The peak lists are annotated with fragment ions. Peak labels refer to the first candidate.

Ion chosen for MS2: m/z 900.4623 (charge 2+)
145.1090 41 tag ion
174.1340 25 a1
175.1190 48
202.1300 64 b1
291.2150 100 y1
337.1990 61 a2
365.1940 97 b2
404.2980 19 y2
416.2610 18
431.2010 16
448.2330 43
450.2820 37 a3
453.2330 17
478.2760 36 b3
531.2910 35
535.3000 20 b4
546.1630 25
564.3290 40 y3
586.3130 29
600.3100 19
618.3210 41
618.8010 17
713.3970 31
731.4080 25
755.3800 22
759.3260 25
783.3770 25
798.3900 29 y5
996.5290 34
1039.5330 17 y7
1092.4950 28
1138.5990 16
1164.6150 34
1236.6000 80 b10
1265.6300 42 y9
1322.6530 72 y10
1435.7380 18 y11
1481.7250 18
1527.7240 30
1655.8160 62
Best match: [iTRAQ4plex]-GYLGPEQLPDC[Carbamidomethyl]LK[iTRAQ4plex] plus a sodium ion in place of a proton (+21.982 Da), site not determined 0.90
Protein: Malate dehydrogenase, mitochondrial (Mdh2, P08249)

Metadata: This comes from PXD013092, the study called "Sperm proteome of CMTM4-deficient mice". The origin of the sample is Mus musculus. Conditions of this sample: material: sperm; itraq mix: Cmtm4 knockout and wild type. Digestion: trypsin. The instrument used was Q Exactive.